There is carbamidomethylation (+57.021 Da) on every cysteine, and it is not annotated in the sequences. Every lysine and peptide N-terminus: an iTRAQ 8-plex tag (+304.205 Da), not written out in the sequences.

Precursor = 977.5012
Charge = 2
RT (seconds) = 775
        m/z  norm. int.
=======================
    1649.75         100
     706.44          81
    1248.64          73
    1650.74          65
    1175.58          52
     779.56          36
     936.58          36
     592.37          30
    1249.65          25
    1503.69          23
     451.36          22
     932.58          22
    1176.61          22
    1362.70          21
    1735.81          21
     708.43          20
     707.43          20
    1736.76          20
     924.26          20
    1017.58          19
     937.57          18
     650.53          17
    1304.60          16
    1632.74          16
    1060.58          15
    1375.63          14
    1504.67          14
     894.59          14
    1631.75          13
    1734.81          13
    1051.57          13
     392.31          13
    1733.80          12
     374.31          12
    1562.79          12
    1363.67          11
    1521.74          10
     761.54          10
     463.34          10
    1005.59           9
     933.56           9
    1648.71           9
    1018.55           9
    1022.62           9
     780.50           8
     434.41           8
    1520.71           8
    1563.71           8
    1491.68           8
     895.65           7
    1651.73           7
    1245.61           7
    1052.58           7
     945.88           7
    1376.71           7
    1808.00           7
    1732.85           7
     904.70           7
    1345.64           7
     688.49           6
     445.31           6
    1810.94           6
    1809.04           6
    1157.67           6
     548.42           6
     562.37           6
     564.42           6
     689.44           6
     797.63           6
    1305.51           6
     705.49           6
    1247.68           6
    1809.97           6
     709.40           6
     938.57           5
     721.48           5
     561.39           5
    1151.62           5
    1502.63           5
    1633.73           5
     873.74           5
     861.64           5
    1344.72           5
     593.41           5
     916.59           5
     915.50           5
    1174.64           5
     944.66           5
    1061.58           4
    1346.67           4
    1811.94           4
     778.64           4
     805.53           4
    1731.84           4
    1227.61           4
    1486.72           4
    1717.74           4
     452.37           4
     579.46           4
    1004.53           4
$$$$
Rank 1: SAENPEQDEAQK
Reliability: 0.99
Not ruled out: none found
Formula: C67[13C]14H132N22[15N]2O31; Theoretical neutral mass: 1952.9901 Da; Share of listed intensity explained: 55%; Protein match: Sterol O-acyltransferase 1 (Soat1, O70536); Protein positions: 15-26; Residues whose order the peaks leave open: none
Fragment annotation:
392.31: b1
434.41: y1-NH3
445.31: b2-H2O
451.36: y1
452.37: y1 M+1
463.34: b2
561.39: y2-H2O
562.37: y2-NH3
564.42: a3
579.46: y2
592.37: b3
593.41: b3 M+1
650.53: y3
688.49: b4-H2O
706.44: b4
707.43: b4 M+1
761.54: y4-H2O
779.56: y4
780.50: y4 M+1
894.59: y5
895.65: y5 M+1
915.50: b6-NH3
932.58: b6
933.56: b6 M+1
1004.53: y6-H2O
1005.59: y6-NH3
1022.62: y6
1060.58: b7
1061.58: b7 M+1
1151.62: y7
1157.67: b8-H2O
1175.58: b8
1176.61: b8 M+1
1248.64: y8
1249.65: y8 M+1
1304.60: b9
1305.51: b9 M+1
1344.72: y9-H2O
1345.64: y9-NH3
1346.67: y9-NH3 M+1
1362.70: y9
1363.67: y9 M+1
1375.63: b10
1376.71: b10 M+1
1486.72: b11-NH3
1491.68: y10
1503.69: b11
1504.67: b11 M+1
1562.79: y11
1563.71: y11 M+1

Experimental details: Biological source: Rattus rattus. Conditions of this sample: material: INS-1E insulinoma cells; strain: INS-1E. enzyme=trypsin. Measured on LTQ Orbitrap Velos (CID). Fragment tolerance: 0.5 m/z.